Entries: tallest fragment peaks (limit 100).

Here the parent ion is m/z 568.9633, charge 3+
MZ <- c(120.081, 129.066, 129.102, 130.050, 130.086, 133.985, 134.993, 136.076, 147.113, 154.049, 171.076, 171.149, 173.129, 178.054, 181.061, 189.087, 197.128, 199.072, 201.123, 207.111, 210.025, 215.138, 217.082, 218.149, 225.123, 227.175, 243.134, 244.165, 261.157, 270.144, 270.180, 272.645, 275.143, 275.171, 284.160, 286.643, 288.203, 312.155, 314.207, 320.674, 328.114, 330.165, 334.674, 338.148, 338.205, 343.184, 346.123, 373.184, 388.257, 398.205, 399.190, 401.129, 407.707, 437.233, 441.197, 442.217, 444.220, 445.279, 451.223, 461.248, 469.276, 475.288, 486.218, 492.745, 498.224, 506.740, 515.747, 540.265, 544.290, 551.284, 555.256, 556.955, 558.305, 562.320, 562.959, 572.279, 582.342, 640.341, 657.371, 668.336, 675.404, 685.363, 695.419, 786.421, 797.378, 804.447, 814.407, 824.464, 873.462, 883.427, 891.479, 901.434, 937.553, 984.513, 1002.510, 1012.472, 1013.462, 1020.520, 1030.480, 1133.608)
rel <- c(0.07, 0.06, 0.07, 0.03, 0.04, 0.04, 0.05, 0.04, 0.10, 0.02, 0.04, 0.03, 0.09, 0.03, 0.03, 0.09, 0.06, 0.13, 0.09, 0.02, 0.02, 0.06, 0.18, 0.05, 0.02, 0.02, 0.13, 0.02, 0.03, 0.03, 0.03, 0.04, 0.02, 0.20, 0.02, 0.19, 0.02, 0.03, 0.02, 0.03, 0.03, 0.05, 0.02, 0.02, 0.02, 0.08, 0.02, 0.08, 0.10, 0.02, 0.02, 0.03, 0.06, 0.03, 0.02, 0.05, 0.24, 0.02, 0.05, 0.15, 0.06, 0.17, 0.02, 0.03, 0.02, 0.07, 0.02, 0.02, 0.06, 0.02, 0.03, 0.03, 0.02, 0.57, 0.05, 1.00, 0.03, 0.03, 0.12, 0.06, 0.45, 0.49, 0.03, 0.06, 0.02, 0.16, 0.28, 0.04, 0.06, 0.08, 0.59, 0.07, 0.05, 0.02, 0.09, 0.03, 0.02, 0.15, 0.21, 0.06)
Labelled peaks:
129.07: internal-GA
129.10: y1-H2O
130.09: y1-NH3
147.11: y1
189.09: internal-SE-CO
199.07: internal-SE-H2O
201.12: y2-NH3
215.14: internal-LE-CO
217.08: internal-SE
218.15: y2
225.12: internal-LE-H2O
243.13: internal-LE
275.17: y3
286.64: b5²⁺
312.16: internal-LES-H2O
328.11: internal-ESE-H2O
330.17: internal-LES
334.67: b6-NH3²⁺
338.21: y7²⁺
343.18: b6²⁺
346.12: internal-ESE
373.18: b3
388.26: y4
399.19: b7-NH3²⁺
407.71: b7²⁺
442.22: b8-H2O²⁺
444.22: b4
451.22: b8²⁺
475.29: y5
506.74: b9-H2O²⁺
515.75: b9²⁺
555.26: b5-NH3
558.31: y11-H2O²⁺
562.32: y6
562.96: p-H2O³⁺
572.28: b5
657.37: a6
668.34: b6-NH3
675.40: y7
685.36: b6
797.38: b7-NH3
804.45: y8
814.41: b7
873.46: y9-H2O
883.43: b8-H2O
891.48: y9
901.43: b8
1002.51: y10-H2O
1012.47: b9-H2O
1013.46: b9-NH3
1020.52: y10
1030.48: b9
1133.61: y11
Peptide: RSEAQLESELSSIGAK
ID confidence: 0.99
Also possible: nothing close
Mods: none
Cleavages seen: 13 of 15
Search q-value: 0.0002
Source protein: Ucr-1 (WBGene00111182, A0A2A6CQV5)
Organism: Pristionchus pacificus
Residues the ladder does not order: R1-E3
Further peaks fit a co-eluting peptide: SLLELHAIGGK/2 at m/z 569.34, with y3 261.16, b3 314.21, y5 445.28, y7 695.42, y8 824.46, y9 937.55

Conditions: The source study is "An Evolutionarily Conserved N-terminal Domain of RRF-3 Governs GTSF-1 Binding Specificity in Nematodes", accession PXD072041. Organisms in this study: Caenorhabditis briggsae and Pristionchus pacificus. Proteolytic enzyme: trypsin. Acquired on Q Exactive Plus with HCD.